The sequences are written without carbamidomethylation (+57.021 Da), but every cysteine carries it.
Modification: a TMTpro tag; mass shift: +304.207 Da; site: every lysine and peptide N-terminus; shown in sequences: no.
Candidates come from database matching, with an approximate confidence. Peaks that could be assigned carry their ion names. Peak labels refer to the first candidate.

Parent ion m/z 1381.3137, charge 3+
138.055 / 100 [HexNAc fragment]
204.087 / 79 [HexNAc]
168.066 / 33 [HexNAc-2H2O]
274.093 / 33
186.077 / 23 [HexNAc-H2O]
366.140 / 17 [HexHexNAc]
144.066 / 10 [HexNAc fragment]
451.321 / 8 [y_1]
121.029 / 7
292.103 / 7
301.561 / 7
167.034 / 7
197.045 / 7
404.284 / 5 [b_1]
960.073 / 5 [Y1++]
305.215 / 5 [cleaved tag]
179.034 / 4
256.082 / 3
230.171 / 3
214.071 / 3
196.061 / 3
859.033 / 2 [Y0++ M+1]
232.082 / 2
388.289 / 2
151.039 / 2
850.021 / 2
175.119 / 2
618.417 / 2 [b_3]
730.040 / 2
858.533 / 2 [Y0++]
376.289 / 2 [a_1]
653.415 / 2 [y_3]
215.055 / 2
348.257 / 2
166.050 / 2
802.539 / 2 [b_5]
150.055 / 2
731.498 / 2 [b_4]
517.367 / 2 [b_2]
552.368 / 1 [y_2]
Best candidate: VLTLANFTTK, glycosylated (about 2426 Da of glycan, composition uncertain) (90%)

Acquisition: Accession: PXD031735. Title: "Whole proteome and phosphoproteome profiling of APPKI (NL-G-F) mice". The origin of the sample is Mus musculus. Sample details: material: brain. Enzyme used for proteolysis: trypsin. Data were collected with HCD fragmentation on Q Exactive HF.